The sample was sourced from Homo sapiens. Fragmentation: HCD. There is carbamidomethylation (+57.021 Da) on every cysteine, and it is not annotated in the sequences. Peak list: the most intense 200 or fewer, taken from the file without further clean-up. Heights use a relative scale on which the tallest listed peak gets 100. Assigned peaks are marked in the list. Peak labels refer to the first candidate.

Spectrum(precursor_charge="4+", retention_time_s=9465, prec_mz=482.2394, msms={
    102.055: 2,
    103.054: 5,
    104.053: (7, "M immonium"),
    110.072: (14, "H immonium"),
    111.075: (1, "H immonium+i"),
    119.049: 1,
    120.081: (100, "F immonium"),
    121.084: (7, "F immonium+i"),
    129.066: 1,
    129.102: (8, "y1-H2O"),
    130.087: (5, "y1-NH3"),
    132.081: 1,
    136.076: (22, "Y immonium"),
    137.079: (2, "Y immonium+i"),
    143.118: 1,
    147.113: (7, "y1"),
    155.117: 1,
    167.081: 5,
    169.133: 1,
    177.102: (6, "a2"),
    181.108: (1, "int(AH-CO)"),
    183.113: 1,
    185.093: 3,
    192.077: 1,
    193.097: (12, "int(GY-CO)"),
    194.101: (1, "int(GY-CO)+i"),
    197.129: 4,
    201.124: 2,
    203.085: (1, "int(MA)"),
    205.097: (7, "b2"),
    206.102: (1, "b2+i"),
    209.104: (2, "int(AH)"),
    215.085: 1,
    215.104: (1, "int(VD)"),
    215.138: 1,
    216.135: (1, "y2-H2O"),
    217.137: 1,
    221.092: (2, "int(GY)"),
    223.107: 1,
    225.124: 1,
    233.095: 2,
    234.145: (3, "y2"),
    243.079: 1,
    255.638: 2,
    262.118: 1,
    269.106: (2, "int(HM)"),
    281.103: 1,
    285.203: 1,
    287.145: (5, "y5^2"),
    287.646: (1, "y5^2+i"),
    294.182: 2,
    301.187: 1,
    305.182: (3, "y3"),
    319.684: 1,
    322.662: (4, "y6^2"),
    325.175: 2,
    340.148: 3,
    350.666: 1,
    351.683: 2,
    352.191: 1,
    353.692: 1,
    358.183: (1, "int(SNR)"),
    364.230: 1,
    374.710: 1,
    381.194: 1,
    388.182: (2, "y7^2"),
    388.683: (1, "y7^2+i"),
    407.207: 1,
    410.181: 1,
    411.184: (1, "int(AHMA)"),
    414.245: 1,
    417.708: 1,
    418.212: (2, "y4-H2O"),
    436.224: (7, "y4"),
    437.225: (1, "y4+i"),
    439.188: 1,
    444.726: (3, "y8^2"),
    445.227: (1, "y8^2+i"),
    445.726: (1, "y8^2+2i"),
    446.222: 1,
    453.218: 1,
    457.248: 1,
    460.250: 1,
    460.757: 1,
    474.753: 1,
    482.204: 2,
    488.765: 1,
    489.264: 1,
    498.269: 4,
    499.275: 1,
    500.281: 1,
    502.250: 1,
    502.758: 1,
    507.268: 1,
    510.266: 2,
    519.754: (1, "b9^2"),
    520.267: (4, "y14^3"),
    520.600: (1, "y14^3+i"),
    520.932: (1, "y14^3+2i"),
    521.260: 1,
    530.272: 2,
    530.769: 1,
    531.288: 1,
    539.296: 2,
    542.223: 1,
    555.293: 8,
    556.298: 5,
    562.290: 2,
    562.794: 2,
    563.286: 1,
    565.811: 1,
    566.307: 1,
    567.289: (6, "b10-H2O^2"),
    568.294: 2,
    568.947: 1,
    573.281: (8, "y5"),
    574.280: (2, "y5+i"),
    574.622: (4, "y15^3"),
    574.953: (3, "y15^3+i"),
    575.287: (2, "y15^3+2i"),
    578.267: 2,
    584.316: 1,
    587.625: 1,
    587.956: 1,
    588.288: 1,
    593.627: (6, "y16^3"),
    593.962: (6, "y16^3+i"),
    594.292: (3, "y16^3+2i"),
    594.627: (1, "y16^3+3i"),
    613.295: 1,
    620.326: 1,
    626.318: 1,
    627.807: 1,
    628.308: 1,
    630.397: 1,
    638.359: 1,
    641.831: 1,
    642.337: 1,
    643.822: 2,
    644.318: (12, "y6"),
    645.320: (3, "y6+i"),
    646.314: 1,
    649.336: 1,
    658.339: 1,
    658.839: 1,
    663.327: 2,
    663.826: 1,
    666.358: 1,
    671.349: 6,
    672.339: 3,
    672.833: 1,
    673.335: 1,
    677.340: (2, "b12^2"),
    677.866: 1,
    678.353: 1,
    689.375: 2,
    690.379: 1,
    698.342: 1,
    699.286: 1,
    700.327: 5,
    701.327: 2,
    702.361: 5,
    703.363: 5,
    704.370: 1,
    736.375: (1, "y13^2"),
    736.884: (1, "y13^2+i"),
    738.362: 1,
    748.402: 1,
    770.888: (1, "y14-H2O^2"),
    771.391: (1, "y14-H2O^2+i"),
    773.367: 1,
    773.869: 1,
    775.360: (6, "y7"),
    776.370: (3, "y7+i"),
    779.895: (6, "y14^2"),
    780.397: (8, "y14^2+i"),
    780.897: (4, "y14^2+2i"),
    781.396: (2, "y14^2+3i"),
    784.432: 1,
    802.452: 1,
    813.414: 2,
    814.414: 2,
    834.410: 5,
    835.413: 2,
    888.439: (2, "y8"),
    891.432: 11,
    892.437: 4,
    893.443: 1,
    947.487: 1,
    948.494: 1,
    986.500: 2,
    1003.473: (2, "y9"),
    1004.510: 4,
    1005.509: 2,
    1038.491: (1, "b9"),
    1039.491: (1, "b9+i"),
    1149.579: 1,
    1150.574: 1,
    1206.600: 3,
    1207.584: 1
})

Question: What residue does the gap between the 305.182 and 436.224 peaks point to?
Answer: Gap of 131.042 observed, consistent with residue mass 131.040 for methionine (M).

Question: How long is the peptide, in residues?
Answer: Residues: 17.

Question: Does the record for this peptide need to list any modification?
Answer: No modifications to list.

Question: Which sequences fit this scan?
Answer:
* FGYSNRVVDLMAHMASK (almost certain, 99%)

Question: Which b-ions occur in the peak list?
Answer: b2, b9 and b12.

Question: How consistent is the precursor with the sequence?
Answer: theoretical_mz=482.2395; error=-0.1 ppm.

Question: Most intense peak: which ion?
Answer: The ion F immonium accounts for m/z 120.081: the immonium ion of phenylalanine.

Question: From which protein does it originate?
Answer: Glyceraldehyde-3-phosphate dehydrogenase (GAPDH, P04406), residues 318 to 334.